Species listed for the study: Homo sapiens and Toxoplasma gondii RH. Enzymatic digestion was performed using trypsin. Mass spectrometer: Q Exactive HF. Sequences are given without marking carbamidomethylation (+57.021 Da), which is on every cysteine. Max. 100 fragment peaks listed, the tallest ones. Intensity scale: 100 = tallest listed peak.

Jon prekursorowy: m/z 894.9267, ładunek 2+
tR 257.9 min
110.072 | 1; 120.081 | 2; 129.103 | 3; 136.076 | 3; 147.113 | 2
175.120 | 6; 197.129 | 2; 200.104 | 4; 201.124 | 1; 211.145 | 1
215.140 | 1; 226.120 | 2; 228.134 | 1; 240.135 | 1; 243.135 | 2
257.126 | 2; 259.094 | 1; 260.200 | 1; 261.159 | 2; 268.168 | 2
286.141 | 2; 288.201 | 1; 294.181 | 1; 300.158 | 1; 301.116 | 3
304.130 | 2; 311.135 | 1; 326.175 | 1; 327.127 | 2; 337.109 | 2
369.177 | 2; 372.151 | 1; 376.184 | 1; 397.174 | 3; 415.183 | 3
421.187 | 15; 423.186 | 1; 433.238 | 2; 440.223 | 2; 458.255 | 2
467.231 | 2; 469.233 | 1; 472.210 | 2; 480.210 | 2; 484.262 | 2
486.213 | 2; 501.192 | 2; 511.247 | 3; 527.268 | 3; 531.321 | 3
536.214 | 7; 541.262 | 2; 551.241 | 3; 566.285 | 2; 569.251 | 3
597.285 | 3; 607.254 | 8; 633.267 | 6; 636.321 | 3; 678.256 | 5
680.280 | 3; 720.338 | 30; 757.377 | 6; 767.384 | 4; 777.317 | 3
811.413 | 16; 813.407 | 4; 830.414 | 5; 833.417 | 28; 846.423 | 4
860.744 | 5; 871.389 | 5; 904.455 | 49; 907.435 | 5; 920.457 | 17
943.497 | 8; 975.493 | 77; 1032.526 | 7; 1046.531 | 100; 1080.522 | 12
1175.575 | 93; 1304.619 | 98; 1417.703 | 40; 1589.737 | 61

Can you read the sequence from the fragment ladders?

The precursor ion (m/z 894.9267, charge 2+) has a neutral mass of 1787.839 Da.

y ions in order from the C-terminus, measured from water plus a proton (19.018):
y1 175.120: +156.102 = R
y3 421.187: +246.067 = tentatively D + M, order unknown
y4 536.214: +115.027 = D
y5 607.254: +71.040 = A
y6 720.338: +113.084 = L/I
y7 833.417: +113.079 = L/I
y8 904.455: +71.038 = A
y9 975.493: +71.038 = A
y10 1046.531: +71.038 = A
y11 1175.575: +129.044 = E
y12 1304.619: +129.044 = E
y13 1417.703: +113.084 = L/I
y15 1589.737: +172.034 = tentatively D + G, order unknown
How far from the last y ion to MH+? 199.11 = tentatively A + Q, order unknown

Starting from a proton (1.007), the b series reads from the N-terminus:
b2 200.104: +199.097 = tentatively A + Q, order unknown
b3 257.126: +57.022 = G
b4 372.151: +115.025 = D

These steps get as far as {199.097}GDLEEAAALLAD{246.067}R, leaving the gaps open. L is written for L/I.

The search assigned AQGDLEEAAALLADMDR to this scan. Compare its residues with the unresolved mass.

AQ accounts for the 199.097 gap (calc. 199.096).
MD accounts for the 246.067 gap (calc. 246.067).
Whole peptide: calculated 1787.836 Da, measured 1787.839.

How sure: secure, 99%
Peak labels:
y1 175.120
b2 200.104
int. LE-28 215.140
int. LE 243.135
b3 257.126
int. EE 259.094
int. GDL 286.141
int. LAD 300.158
int. QGD 301.116
b4 372.151
int. GDLE 415.183
y3 421.187
b5-18 467.231
y4 536.214
y5 607.254
y6 720.338
y7 833.417
y8 904.455
y9 975.493
y10 1046.531
y11 1175.575
y12 1304.619
y13 1417.703
y15 1589.737